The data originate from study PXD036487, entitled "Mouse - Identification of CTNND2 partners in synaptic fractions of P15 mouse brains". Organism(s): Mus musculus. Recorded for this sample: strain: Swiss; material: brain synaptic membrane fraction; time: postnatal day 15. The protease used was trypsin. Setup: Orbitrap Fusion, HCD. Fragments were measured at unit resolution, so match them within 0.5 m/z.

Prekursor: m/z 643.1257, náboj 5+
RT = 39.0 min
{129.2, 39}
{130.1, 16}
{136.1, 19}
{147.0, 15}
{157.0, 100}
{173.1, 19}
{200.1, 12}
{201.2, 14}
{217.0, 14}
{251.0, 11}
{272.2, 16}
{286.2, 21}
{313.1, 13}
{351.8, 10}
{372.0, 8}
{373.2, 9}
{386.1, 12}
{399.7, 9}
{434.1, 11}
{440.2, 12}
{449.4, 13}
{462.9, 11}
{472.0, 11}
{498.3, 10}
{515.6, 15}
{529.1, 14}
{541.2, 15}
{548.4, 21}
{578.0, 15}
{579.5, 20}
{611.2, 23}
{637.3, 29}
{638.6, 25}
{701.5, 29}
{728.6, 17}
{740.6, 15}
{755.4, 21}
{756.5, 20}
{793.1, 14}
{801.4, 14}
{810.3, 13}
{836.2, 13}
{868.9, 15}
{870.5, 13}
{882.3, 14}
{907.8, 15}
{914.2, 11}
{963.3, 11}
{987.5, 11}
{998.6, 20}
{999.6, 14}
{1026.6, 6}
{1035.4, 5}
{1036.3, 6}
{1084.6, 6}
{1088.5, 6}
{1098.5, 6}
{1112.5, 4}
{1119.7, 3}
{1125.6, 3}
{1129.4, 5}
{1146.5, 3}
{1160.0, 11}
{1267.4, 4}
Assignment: QAIEEEGGDPDNIELTVSTDTPNKKPTKGK (prob. 90%)
Modifications: none; Monoisotopic mass: 3210.5892 Da; Backbone bonds with an ion: 8 of 29; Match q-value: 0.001; Organism: Mus musculus; Stretches of unproven order: Q1-A2, E4-P10, N12-L15, T16-V17, S18-D20, T21-G29
Peaks accounted for: 157.0 (b3^2), 129.2 (y1-18), 701.5 (y13^2), 147.0 (y1), 801.4 (y15^2), 313.1 (b3), 200.1 (b2), 1026.6 (b10), 1036.3 (y19^2), 1098.5 (y10), 1084.6 (y20-18^2)